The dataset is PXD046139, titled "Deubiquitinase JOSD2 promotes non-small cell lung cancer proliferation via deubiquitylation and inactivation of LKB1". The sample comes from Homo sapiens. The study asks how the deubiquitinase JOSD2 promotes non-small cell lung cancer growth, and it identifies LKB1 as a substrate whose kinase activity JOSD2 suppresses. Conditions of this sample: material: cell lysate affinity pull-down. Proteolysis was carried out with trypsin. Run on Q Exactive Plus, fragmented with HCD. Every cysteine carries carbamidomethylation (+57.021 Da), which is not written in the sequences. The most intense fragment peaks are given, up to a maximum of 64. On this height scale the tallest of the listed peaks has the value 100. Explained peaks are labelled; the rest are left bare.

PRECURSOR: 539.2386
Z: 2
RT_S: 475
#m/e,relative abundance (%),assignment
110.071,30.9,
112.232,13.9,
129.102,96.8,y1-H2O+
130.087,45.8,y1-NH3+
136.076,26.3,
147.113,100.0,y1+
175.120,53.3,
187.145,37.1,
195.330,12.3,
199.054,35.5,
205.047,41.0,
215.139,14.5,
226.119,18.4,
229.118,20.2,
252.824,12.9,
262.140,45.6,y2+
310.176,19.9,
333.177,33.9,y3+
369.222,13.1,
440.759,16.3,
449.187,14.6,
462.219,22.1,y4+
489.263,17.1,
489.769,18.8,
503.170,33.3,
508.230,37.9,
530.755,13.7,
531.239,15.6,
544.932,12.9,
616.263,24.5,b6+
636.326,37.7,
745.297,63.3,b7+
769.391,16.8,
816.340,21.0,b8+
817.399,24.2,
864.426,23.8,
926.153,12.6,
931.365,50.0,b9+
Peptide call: AVTDNDEADK, 45%; or none of these, 55%